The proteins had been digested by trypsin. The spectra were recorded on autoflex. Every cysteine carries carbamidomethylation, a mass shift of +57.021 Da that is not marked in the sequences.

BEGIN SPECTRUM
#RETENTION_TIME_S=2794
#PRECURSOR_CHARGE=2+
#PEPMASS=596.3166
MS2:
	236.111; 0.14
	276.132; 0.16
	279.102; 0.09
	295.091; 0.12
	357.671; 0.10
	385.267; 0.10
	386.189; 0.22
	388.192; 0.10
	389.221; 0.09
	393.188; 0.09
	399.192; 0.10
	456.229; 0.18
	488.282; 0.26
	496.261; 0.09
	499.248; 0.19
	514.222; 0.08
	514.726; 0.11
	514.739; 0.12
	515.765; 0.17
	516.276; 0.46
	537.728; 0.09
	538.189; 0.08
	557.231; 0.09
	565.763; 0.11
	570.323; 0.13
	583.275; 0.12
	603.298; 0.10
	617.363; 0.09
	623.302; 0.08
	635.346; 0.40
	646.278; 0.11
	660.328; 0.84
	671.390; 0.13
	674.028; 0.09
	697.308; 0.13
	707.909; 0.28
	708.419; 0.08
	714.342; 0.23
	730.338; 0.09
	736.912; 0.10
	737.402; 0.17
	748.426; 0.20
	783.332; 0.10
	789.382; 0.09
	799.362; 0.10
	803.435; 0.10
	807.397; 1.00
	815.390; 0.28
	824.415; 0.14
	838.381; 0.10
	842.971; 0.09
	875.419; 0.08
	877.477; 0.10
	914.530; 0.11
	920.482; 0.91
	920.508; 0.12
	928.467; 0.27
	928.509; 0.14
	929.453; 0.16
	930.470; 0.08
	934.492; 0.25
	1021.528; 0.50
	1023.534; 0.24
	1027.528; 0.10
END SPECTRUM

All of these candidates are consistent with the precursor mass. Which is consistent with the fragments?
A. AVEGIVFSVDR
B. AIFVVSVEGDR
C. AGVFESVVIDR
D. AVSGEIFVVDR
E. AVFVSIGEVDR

Best fit: D
Matched b and y ions by option: 3 for A, 1 for B, 0 for C, 8 for D and 4 for E.

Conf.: 99%
Peak annotations: y3 = 389.221 | y4 = 488.282 | y5 = 635.346 | y6 = 748.426 | b8 = 803.435 | y7 = 877.477 | y8 = 934.492 | y9 = 1021.528